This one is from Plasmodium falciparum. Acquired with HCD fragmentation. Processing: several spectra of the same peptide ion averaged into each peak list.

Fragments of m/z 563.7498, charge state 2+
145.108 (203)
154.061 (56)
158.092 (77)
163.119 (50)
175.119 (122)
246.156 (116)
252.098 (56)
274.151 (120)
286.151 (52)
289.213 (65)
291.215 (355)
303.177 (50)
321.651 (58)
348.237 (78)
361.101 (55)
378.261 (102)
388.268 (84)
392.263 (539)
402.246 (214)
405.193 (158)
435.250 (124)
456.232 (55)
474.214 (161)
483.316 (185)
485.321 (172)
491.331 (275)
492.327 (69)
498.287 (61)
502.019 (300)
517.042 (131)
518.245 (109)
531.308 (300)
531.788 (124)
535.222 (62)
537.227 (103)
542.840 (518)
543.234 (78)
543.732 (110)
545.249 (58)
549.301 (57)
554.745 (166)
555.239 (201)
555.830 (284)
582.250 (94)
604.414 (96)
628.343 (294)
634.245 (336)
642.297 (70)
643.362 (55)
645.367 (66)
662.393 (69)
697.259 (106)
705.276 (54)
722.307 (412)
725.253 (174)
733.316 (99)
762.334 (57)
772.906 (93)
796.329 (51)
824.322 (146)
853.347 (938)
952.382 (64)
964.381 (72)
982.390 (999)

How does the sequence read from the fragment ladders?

Precursor neutral mass is 1125.485 Da (m/z 563.7498, charge state 2+).

From a start of water plus a proton (19.018), the y ions read from the C-terminal end:
y1 175.119: +156.101 = R
y2 303.177: +128.058 = Q
y3 402.246: +99.069 = V
y(n) 722.307: +320.061 = a gap, not read here
y(n) 853.347: +131.040 = M
Last y -> MH+ (whole peptide): 273.15 = E with the terminal +144.10

b ladder (N-terminus first), start = proton (1.007):
b1 274.151: +273.144 = E with the terminal +144.10
b2 405.193: +131.042 = M
b(n) 725.253: +320.060 = a gap, not read here
b(n) 824.322: +99.069 = V
b(n) 952.382: +128.060 = Q
(MH+ - H2O) less the final b ion: 156.10 = R

Putting the steps together: [iTRAQ4plex]-EM[320.060]VQR. This is not a full sequence.

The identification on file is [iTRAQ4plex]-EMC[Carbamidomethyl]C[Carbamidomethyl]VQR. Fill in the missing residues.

- C[Carbamidomethyl]C[Carbamidomethyl]: calculated 320.061, observed 320.060
Total: 1125.485 Da calculated, 1125.485 Da from the precursor.

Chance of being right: 99%
Peak annotations: 853.347 -> y6; 722.307 -> y5; 402.246 -> y3; 145.108 -> whole tag; 555.239 -> precursor-NH3++; 725.253 -> b4; 554.745 -> precursor-H2O++; 405.193 -> b2; 824.322 -> b5; 175.119 -> y1; 274.151 -> b1; 246.156 -> a1; 697.259 -> a4; 537.227 -> a3; 158.092 -> y1-NH3; 952.382 -> b6; 545.249 -> y4-NH3; 705.276 -> y5-NH3; 286.151 -> y2-NH3; 796.329 -> a5; 303.177 -> y2